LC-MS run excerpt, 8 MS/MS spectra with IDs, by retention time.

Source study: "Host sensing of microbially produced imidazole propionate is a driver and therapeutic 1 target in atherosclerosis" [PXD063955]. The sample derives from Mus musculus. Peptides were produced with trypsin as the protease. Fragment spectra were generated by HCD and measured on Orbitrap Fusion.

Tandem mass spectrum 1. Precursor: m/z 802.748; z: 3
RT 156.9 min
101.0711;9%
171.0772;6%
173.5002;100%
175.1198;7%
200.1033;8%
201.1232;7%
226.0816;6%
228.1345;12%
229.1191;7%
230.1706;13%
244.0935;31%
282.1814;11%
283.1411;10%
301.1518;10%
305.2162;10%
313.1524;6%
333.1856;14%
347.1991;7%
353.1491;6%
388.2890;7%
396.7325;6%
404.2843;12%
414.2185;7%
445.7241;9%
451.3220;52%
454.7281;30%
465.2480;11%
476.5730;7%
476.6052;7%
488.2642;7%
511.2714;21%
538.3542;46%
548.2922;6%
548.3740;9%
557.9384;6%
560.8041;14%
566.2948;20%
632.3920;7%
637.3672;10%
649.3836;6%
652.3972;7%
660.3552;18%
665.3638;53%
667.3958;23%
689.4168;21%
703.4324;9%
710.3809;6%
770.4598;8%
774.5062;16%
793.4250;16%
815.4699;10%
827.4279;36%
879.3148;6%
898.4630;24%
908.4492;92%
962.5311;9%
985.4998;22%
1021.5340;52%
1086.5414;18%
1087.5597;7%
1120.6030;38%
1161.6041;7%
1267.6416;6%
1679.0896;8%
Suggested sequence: [TMTpro]-C[Carbamidomethyl]TVQDLVQATSAC[Carbamidomethyl]ESK[TMTpro] as its M+1 isotope
Estimated confidence: secure
Not ruled out: none
Intensity explained: 58%; Cleavages seen: 14 of 15; Observed mass: 2405.222 Da (M+1 peak)
What each peak is:
101.0711,Imm-Q
200.1033,int. QA
201.1232,int. TV
228.1345,int. VQ
229.1191,int. DL
244.0935,int. QD
283.1411,int. QAT-H2O
301.1518,int. QAT
305.2162,intact tag
414.2185,y4++
451.3220,y1
465.2480,b1
538.3542,y2
566.2948,b2
637.3672,a3
649.3836,y3-H2O
665.3638,b3
667.3958,y3
793.4250,b4
827.4279,y4
898.4630,y5
908.4492,b5
985.4998,y6
1021.5340,b6
1086.5414,y7
1120.6030,b7
1267.6416,y9-H2O

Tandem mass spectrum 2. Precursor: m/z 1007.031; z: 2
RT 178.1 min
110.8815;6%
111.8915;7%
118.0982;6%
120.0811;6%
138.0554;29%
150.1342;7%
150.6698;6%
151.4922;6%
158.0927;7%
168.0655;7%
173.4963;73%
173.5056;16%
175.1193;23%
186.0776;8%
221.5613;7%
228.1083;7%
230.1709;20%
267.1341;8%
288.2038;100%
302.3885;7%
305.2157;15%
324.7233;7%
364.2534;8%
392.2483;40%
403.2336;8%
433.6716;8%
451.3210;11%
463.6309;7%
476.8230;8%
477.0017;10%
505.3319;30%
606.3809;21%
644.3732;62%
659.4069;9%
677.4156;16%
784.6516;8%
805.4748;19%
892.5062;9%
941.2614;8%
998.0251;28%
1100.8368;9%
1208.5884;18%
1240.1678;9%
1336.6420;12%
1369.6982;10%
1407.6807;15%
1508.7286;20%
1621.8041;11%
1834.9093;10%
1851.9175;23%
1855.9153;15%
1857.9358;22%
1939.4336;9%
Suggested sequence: [TMTpro]-SITAQSTFNDLQDLR
Estimated confidence: secure
Not ruled out: none
Intensity explained: 56%; Cleavages seen: 10 of 14; Observed mass: 2012.047 Da
What each peak is:
120.0811,Imm-F
158.0927,y1-NH3
175.1193,y1
288.2038,y2
305.2157,intact tag
364.2534,a1
392.2483,b1
403.2336,y3
505.3319,b2
606.3809,b3
644.3732,y5
659.4069,b4-H2O
677.4156,b4
805.4748,b5
892.5062,b6
998.0251,precursor-H2O++
1208.5884,y10
1336.6420,y11
1369.6982,b10
1407.6807,y12
1508.7286,y13
1621.8041,y14

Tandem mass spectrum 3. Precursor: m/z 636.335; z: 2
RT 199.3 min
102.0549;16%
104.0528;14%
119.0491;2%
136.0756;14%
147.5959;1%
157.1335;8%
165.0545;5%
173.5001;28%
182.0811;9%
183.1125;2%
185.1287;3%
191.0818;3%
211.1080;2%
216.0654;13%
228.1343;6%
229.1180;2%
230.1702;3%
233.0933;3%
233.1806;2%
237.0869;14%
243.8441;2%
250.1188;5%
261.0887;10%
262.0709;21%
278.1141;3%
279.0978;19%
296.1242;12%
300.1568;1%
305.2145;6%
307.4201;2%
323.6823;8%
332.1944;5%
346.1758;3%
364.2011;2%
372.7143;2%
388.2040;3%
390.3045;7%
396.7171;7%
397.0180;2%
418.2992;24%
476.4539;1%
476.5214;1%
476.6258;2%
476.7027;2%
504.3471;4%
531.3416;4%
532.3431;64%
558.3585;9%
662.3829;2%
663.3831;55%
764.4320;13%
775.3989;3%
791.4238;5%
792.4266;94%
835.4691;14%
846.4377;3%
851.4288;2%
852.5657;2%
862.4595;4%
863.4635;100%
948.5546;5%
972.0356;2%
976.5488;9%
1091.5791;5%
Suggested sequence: [TMTpro]-LNMEAINY
Estimated confidence: secure
Not ruled out: none
Intensity explained: 74%; Cleavages seen: 7 of 7; Observed mass: 1270.655 Da
What each peak is:
102.0549,Imm-E
104.0528,Imm-M
136.0756,Imm-Y
157.1335,int. AI-CO
182.0811,y1
185.1287,int. AI
228.1343,int. IN
261.0887,int. ME
278.1141,y2-H2O
279.0978,y2-NH3
296.1242,y2
305.2145,intact tag
390.3045,a1
418.2992,b1
504.3471,a2
532.3431,b2
663.3831,b3
764.4320,a4
775.3989,b4-NH3
792.4266,b4
835.4691,a5
846.4377,b5-NH3
863.4635,b5
948.5546,a6
976.5488,b6

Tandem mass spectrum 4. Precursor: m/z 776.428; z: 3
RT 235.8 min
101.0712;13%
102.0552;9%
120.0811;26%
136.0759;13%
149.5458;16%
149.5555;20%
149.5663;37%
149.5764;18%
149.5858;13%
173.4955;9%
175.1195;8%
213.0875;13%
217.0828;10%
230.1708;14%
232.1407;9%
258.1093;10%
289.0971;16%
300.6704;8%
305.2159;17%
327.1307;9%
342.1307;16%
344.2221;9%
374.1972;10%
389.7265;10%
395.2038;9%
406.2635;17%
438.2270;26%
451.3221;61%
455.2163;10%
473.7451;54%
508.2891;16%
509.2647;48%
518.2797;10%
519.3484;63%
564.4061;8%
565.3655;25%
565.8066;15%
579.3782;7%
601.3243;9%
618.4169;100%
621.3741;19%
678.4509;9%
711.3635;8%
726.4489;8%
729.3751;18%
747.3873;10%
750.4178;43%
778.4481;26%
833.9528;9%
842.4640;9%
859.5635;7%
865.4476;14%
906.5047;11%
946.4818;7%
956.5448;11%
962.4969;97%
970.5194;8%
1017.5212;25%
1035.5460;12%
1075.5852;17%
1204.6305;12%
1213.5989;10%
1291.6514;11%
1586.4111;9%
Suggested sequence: [TMTpro]-PDTEQAALAAVDYINK[TMTpro]
Estimated confidence: probable
Not ruled out: none
Intensity explained: 18%; Cleavages seen: 7 of 15; Observed mass: 2326.262 Da
What each peak is:
101.0712,Imm-Q
102.0552,Imm-E
136.0759,Imm-Y
305.2159,intact tag
451.3221,y1
565.3655,y2
678.4509,y3
729.3751,b4-H2O
747.3873,b4
946.4818,b6
956.5448,y5
1017.5212,b7

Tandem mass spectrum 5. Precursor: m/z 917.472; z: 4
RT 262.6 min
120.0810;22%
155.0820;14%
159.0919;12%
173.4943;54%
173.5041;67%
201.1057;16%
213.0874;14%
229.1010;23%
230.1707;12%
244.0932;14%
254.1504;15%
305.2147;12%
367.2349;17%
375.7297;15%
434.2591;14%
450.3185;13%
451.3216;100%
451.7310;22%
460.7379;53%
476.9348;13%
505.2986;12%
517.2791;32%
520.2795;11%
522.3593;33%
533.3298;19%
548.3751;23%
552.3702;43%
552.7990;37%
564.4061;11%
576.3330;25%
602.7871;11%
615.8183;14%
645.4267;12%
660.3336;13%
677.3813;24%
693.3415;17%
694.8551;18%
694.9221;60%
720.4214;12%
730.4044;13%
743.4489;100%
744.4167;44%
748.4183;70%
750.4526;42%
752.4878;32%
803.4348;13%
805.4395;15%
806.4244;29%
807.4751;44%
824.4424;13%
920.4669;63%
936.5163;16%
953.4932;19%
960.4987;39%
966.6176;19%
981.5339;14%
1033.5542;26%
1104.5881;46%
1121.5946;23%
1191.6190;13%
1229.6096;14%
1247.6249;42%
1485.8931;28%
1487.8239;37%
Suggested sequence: [TMTpro]-AEATQDLASGASASSADPMIPGVLGGAEGPMAK[TMTpro] as its M+1 isotope
Estimated confidence: probable
Not ruled out: none
Intensity explained: 35%; Cleavages seen: 15 of 32; Observed mass: 3665.859 Da (M+1 peak)
What each peak is:
254.1504,int. PGV
305.2147,intact tag
367.2349,int. IPGV
375.7297,y4++
451.3216,y1
505.2986,b2
522.3593,y2
576.3330,b3
677.3813,b4
744.4167,y13++
750.4526,y4
805.4395,b5
807.4751,y5
920.4669,b6
936.5163,y6
1033.5542,b7
1104.5881,b8
1121.5946,y9
1191.6190,b9
1487.8239,y13

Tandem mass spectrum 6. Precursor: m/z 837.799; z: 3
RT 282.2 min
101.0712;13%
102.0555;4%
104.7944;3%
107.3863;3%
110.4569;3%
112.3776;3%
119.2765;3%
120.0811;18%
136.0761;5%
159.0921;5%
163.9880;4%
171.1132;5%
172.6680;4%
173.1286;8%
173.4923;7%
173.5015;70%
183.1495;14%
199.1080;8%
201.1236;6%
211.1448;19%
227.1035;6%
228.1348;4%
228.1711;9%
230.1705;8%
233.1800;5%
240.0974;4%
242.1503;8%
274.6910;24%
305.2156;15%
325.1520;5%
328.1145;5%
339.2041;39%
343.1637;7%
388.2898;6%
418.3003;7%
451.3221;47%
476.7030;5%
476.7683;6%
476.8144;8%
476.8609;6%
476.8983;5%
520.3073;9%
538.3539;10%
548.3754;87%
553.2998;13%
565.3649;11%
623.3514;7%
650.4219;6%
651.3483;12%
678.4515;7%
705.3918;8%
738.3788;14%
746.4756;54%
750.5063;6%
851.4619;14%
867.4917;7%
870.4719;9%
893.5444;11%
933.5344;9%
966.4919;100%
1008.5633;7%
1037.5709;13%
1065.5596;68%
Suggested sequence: [TMTpro]-TNMSLDVPLQVDFPTPK[TMTpro] as its M+1 isotope
Estimated confidence: secure
Not ruled out: none
Intensity explained: 70%; Cleavages seen: 11 of 16; Observed mass: 2510.375 Da (M+1 peak)
What each peak is:
101.0712,Imm-Q
120.0811,Imm-F
171.1132,int. PT-CO
173.1286,int. SL-CO
183.1495,int. PL-CO
199.1080,int. PT
201.1236,int. SL
211.1448,int. PL
228.1348,int. QV
242.1503,int. LQ
274.6910,y2++
305.2156,intact tag
339.2041,int. PLQ
343.1637,int. QVD
451.3221,y1
520.3073,b2
548.3754,y2
553.2998,int. PLQVD
623.3514,a3
651.3483,b3
738.3788,b4
746.4756,y4
851.4619,b5
893.5444,y5
966.4919,b6
1008.5633,y6
1037.5709,a7
1065.5596,b7

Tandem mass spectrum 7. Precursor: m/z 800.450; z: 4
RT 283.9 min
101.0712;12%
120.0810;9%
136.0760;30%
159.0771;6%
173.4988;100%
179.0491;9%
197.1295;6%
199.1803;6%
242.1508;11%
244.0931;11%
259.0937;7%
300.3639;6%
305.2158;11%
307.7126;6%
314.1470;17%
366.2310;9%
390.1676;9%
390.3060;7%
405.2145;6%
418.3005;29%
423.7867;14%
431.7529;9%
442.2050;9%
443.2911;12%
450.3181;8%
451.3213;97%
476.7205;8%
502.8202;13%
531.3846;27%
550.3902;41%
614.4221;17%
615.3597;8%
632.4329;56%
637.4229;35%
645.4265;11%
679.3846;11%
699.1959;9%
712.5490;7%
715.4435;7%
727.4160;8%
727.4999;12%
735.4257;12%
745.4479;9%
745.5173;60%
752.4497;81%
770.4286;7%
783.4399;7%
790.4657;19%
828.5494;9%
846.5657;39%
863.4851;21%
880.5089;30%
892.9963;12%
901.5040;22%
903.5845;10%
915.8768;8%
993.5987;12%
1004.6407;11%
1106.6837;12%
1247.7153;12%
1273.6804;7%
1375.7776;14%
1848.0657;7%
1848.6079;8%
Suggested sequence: [TMTpro]-IITITGTQDQIQNAQYLLQN[Deamidated]SVK[TMTpro]
Estimated confidence: secure
Not ruled out: none
Intensity explained: 66%; Cleavages seen: 16 of 22; Observed mass: 3197.771 Da
What each peak is:
101.0712,Imm-Q
136.0760,Imm-Y
159.0771,int. TG
242.1508,int. QI
244.0931,int. QD
305.2158,intact tag
314.1470,int. QNA
390.3060,a1
405.2145,int. QYL
418.3005,b1
431.7529,y5-H2O++
442.2050,int. QNAQ
451.3213,y1
531.3846,b2
550.3902,y2
614.4221,b3-H2O
632.4329,b3
637.4229,y3
727.4999,b4-H2O
735.4257,y4-NH3
745.5173,b4
752.4497,y4
828.5494,b5-H2O
846.5657,b5
863.4851,y5-NH3
880.5089,y5
903.5845,b6
993.5987,y6
1004.6407,b7
1106.6837,y7
1247.7153,b9
1375.7776,b10

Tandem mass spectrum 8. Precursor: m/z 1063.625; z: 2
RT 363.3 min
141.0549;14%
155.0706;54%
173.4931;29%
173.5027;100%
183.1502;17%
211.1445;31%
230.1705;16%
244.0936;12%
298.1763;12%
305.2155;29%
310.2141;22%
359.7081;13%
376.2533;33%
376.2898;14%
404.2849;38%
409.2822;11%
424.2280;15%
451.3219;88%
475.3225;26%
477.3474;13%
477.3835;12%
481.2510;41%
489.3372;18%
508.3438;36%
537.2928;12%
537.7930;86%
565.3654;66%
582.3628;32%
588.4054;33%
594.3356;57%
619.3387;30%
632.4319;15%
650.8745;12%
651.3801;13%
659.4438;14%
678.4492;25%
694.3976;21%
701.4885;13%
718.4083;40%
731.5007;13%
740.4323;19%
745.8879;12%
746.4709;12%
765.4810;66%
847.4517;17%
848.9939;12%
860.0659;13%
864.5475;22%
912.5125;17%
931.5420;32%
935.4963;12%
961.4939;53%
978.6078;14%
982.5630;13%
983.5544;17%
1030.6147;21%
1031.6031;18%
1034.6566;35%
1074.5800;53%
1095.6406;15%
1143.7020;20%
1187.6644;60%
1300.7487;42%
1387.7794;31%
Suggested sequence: [TMTpro]-AIGLSVADLAESIMK[TMTpro]
Estimated confidence: probable
Not ruled out: none
Intensity explained: 15%; Cleavages seen: 8 of 14; Observed mass: 2125.235 Da
What each peak is:
305.2155,intact tag
376.2533,b1
451.3219,y1
489.3372,b2
582.3628,y2
659.4438,b4
746.4709,b5
982.5630,y6
1031.6031,b8
1095.6406,y7